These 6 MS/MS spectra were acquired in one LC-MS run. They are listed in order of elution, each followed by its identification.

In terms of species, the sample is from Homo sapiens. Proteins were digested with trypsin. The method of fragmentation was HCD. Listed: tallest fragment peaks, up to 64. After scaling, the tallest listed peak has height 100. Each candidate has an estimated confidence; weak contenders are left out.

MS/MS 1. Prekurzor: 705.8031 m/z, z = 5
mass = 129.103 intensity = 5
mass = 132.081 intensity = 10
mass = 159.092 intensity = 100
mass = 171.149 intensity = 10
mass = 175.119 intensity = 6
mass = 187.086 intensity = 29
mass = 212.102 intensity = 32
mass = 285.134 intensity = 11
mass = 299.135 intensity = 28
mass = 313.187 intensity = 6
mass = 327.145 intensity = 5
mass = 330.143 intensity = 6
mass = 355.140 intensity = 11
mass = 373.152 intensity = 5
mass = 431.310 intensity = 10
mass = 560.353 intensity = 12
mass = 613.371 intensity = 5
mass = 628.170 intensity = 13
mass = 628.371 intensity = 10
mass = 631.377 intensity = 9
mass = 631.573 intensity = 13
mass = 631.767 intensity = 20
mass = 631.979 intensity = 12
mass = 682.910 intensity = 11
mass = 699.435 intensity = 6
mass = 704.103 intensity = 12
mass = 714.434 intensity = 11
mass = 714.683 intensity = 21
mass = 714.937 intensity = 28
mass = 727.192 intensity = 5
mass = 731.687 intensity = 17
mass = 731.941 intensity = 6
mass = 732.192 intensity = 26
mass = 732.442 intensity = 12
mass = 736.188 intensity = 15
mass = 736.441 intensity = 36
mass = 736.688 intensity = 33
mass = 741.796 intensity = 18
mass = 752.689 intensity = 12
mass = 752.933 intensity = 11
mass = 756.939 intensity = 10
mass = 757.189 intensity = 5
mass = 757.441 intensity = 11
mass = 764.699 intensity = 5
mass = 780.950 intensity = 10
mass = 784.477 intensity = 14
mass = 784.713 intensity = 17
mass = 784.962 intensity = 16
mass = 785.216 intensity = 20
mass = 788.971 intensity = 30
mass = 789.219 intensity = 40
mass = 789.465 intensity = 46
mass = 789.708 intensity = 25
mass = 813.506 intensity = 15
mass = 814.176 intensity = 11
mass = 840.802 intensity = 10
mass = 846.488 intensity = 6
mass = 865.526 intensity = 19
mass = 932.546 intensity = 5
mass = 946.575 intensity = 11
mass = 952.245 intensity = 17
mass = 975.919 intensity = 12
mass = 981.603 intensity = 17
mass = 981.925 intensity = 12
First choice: EGWPNSPYGVSKLGVTVLSRILARRLDEKRK (probable, 90%)
Molecular formula: C157H262N48O44 | Theoretical neutral mass: 3523.9740 Da | Backbone bonds with an ion: 9 of 30 | Neutral mass: 3523.979 Da
Matched peaks: y3 = 431.310; y4 = 560.353; y11^2+ = 699.435; y18^3+ = 704.103; y19^3+ = 741.796; y21^3+ = 813.506; y23^3+ = 865.526; y25^3+ = 952.245; y28^5+ = 631.377; b3 = 373.152; y1-18 = 129.103; b3-18 = 355.140; internal PNS = 299.135; immonium W = 159.092; y28^5+ 13C = 631.573

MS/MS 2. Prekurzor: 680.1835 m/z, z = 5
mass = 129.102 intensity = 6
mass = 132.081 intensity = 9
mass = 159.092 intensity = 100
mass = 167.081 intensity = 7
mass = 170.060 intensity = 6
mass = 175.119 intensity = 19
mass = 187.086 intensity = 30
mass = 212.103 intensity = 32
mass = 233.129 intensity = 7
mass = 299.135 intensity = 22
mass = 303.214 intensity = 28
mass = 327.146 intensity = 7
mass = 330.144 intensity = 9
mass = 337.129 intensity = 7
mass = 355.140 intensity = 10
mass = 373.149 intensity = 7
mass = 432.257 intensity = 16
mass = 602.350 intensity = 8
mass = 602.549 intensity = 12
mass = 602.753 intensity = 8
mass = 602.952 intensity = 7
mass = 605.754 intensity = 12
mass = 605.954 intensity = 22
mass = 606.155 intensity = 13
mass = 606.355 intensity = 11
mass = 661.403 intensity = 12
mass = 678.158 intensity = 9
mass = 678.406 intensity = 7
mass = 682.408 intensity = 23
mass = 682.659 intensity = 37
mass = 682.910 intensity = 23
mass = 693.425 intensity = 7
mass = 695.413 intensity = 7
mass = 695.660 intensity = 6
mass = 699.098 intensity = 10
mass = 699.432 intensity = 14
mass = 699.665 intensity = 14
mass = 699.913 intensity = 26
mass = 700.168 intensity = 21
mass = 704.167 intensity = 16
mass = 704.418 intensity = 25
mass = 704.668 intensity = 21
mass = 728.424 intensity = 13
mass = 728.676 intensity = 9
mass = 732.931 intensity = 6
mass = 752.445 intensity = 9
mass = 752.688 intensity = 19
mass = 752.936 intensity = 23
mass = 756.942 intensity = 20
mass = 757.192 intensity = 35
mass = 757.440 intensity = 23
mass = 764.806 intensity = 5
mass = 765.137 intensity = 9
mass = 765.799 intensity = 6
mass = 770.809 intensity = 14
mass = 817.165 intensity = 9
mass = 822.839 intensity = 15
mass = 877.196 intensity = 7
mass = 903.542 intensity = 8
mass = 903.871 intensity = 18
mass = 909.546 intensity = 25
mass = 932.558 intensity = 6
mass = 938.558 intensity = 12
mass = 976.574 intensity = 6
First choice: EGWPNSPYGVSKLGVTVLSRILARRLDEKR (probable, 90%)
Molecular formula: C151H250N46O43 | Theoretical neutral mass: 3395.8790 Da | Backbone bonds with an ion: 12 of 29 | Neutral mass: 3395.881 Da
Matched peaks: y1 = 175.119; y2 = 303.214; y3 = 432.257; y17^3+ = 661.403; y18^3+ = 699.098; y20^3+ = 770.809; y22^3+ = 822.839; y23^3+ = 877.196; y24^3+ = 909.546; y25^3+ = 938.558; y26^3+ = 976.574; y27^5+ = 605.754; b3 = 373.149; b3-18 = 355.140; internal PNS = 299.135; immonium W = 159.092; y27^5+ 13C = 605.954; y27^5+ 13C2 = 606.155; y27^5+ 13C3 = 606.355; y18^3+ 13C = 699.432

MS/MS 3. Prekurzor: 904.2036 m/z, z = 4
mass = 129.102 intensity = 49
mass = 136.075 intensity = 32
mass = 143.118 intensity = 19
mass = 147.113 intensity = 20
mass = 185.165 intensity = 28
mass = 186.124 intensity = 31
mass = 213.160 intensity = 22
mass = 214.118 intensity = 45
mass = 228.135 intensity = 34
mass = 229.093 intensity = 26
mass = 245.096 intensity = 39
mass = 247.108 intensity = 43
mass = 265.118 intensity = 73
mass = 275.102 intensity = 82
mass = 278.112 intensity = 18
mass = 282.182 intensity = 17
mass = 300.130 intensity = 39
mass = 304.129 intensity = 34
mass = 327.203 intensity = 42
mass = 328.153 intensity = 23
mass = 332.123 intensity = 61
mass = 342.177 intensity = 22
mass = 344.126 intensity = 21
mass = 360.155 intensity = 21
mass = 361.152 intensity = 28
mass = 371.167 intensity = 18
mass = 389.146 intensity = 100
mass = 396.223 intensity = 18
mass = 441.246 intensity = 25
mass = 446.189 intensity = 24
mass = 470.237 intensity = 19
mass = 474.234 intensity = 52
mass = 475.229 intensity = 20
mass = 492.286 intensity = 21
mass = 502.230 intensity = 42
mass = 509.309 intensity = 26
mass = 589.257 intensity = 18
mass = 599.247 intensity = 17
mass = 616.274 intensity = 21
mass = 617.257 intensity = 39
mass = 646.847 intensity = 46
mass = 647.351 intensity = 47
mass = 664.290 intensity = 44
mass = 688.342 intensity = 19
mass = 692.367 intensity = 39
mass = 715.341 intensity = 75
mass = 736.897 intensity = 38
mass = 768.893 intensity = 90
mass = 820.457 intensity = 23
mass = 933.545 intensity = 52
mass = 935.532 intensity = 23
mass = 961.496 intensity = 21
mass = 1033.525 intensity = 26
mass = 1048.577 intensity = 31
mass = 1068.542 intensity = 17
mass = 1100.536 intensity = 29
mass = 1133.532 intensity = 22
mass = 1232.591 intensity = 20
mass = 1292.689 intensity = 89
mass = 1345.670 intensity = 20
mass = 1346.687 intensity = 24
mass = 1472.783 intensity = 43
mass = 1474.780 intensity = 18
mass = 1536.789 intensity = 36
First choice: EYGGLNVLVNNAAVAFKSDDPM[Oxidation]PFDIKAEMTLK (probable, 90%)
Molecular formula: C161H253N39O51S2 | Theoretical neutral mass: 3612.7844 Da | Backbone bonds with an ion: 9 of 32 | Neutral mass: 3612.785 Da
Matched peaks: y1 = 147.113; y4 = 492.286; y6 = 692.367; y7 = 820.457; y8 = 933.545; y9 = 1048.577; y11 = 1292.689; y11^2+ = 646.847; y13 = 1536.789; y13^2+ = 768.893; y19^2+ = 1100.536; y1-18 = 129.102; y13-64 = 1472.783; y13-64^2+ = 736.897; y19-64^2+ = 1068.542; b2-18 = 275.102; b3-18 = 332.123; b4-18 = 389.146; b5-18 = 502.230; b6-18 = 616.274; b6-17 = 617.257; b7-18 = 715.341; a2 = 265.118; internal VL-28 = 185.165; internal NV-28 = 186.124; internal VL = 213.160; internal NV = 214.118; internal LN = 228.135; internal NN = 229.093; internal PM[Oxidation] = 245.096; internal YGG = 278.112; internal NNA = 300.130; internal LNV = 327.203; internal GGLN = 342.177; internal PFD = 360.155; internal NNAA = 371.167; internal LVNN = 441.246; internal KSDD = 446.189; immonium Y = 136.075; y11^2+ 13C = 647.351

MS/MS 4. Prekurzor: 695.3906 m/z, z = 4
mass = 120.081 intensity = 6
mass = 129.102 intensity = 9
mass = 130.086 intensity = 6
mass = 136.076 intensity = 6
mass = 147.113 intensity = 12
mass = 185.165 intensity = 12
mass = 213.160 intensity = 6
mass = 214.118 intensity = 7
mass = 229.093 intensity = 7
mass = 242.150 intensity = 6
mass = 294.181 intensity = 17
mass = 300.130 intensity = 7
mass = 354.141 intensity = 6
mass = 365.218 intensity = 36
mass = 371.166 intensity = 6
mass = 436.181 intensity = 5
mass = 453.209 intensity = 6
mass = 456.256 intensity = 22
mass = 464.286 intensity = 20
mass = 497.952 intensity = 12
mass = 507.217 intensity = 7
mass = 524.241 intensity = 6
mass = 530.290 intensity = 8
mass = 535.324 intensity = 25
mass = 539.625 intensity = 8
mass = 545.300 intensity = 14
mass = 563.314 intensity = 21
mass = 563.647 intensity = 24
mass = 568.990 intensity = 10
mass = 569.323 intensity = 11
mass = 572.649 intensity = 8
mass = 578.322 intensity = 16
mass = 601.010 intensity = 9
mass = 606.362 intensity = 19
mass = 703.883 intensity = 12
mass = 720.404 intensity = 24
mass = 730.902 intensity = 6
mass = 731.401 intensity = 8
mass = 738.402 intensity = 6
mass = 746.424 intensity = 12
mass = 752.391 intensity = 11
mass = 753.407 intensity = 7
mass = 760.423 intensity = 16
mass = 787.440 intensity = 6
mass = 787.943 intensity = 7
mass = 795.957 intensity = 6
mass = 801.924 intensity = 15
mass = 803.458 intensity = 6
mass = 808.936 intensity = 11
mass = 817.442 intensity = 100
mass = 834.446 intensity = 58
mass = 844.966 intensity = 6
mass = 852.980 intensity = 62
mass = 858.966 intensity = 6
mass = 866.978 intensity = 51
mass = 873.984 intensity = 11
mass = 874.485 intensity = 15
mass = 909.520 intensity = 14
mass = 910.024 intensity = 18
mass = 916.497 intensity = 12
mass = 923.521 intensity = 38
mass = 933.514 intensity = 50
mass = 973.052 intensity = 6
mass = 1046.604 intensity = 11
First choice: ALRDFLRKEYGGLNVLVNNAAVAFK (confident, 99%)
Molecular formula: C127H204N36O34 | Theoretical neutral mass: 2777.5341 Da | Backbone bonds with an ion: 14 of 24 | Neutral mass: 2777.533 Da
Matched peaks: y1 = 147.113; y2 = 294.181; y3 = 365.218; y4 = 464.286; y5 = 535.324; y6 = 606.362; y7 = 720.404; y8 = 834.446; y9 = 933.514; y10 = 1046.604; b4 = 456.256; b12^2+ = 703.883; b13^2+ = 760.423; b14^2+ = 817.442; b14^3+ = 545.300; b15^2+ = 866.978; b15^3+ = 578.322; b16^2+ = 923.521; b17^2+ = 973.052; y1-18 = 129.102; y1-17 = 130.086; y9-17 = 916.497; b14-17^2+ = 808.936; internal VL-28 = 185.165; internal VL = 213.160; internal NV = 214.118; internal NN = 229.093; internal AAV = 242.150; internal NNA = 300.130; internal NNAA = 371.166; immonium F = 120.081; immonium Y = 136.076

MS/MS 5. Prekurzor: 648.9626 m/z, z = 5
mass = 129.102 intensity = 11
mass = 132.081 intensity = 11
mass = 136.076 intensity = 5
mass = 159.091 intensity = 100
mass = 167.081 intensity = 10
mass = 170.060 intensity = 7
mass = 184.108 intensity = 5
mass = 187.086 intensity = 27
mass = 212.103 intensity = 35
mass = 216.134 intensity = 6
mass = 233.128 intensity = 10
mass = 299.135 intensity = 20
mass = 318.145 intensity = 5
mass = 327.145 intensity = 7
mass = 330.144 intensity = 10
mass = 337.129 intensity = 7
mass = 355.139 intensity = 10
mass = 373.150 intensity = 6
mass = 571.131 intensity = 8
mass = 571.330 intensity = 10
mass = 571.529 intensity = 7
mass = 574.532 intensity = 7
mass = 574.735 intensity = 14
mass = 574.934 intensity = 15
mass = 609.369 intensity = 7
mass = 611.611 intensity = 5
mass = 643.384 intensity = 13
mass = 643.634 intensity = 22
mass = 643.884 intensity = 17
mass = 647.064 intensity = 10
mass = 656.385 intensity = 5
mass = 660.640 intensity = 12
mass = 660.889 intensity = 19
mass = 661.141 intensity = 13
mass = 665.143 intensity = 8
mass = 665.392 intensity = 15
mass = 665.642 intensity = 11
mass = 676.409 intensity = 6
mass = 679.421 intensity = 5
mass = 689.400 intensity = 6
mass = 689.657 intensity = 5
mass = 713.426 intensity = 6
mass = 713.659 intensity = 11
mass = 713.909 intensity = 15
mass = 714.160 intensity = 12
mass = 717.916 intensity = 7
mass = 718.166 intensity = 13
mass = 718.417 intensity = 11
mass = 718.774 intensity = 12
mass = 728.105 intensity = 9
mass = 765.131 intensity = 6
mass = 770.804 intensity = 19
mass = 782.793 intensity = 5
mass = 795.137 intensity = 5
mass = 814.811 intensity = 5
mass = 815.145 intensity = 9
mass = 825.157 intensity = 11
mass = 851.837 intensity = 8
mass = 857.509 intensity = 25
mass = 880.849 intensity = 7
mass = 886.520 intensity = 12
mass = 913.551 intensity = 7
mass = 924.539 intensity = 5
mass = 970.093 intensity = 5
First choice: EGWPNSPYGVSKLGVTVLSRILARRLDEK (probable, 90%)
Molecular formula: C145H238N42O42 | Theoretical neutral mass: 3239.7779 Da | Backbone bonds with an ion: 9 of 28 | Neutral mass: 3239.777 Da
Matched peaks: y16^2+ = 913.551; y16^3+ = 609.369; y17^2+ = 970.093; y17^3+ = 647.064; y19^3+ = 718.774; y21^3+ = 770.804; y22^3+ = 825.157; y23^3+ = 857.509; y24^3+ = 886.520; y25^3+ = 924.539; y26^5+ = 574.532; b3 = 373.150; y1-18 = 129.102; y3-18^2+ = 187.086; b3-18 = 355.139; internal PNS = 299.135; internal PYG = 318.145; immonium Y = 136.076; immonium W = 159.091; y26^5+ 13C = 574.735; y26^5+ 13C2 = 574.934

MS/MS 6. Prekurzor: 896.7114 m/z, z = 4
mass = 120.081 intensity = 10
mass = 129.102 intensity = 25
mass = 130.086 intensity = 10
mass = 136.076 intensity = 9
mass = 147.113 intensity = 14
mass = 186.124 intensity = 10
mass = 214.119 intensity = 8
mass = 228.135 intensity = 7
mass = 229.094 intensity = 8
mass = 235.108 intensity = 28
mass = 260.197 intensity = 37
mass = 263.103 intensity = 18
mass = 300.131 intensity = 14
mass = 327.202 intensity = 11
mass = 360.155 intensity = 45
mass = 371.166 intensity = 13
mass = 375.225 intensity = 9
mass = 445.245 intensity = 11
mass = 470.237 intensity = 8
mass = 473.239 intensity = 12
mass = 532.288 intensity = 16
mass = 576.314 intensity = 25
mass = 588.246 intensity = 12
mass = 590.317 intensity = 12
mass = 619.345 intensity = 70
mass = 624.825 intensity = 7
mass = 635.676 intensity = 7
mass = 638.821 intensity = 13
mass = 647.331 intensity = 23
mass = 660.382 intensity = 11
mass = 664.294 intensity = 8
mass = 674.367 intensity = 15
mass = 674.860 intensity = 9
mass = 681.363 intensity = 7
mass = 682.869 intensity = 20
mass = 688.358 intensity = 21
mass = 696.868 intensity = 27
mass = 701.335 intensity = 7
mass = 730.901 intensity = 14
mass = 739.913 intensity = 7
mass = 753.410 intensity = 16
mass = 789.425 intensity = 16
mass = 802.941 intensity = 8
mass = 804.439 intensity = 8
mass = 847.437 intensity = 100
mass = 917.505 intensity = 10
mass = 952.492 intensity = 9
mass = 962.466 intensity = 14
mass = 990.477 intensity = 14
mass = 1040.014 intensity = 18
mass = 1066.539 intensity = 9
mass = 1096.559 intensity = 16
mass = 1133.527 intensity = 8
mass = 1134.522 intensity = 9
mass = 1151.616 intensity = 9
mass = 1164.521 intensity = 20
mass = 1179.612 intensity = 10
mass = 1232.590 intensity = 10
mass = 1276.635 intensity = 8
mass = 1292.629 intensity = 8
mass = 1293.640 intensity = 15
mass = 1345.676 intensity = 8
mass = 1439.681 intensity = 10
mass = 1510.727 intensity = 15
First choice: DFLRKEYGGLNVLVNNAAVAFKSDDPMPFDIK (confident, 99%)
Molecular formula: C163H251N41O48S | Theoretical neutral mass: 3582.8181 Da | Backbone bonds with an ion: 21 of 31 | Neutral mass: 3582.816 Da
Matched peaks: y1 = 147.113; y2 = 260.197; y3 = 375.225; y5 = 619.345; y7 = 847.437; y8 = 962.466; y10 = 1164.521; y11 = 1292.629; y12 = 1439.681; y13 = 1510.727; y18^2+ = 990.477; y19^2+ = 1040.014; y20^2+ = 1096.559; b2 = 263.103; b4 = 532.288; b5 = 660.382; b6 = 789.425; b7 = 952.492; b9 = 1066.539; b10 = 1179.612; b10^2+ = 590.317; b11^2+ = 647.331; b12^2+ = 696.868; b13^2+ = 753.410; b14^2+ = 802.941; y1-18 = 129.102; y1-17 = 130.086; b11-17 = 1276.635; b11-17^2+ = 638.821; b12-17^2+ = 688.358; a2 = 235.108; a10 = 1151.616; internal NV-28 = 186.124; internal NV = 214.119; internal LN = 228.135; internal NN = 229.094; internal NNA = 300.131; internal LNV = 327.202; internal PFD = 360.155; internal NNAA = 371.166; internal PFDI = 473.239; internal PMPFD = 588.246; internal PMPFDI = 701.335; immonium F = 120.081; immonium Y = 136.076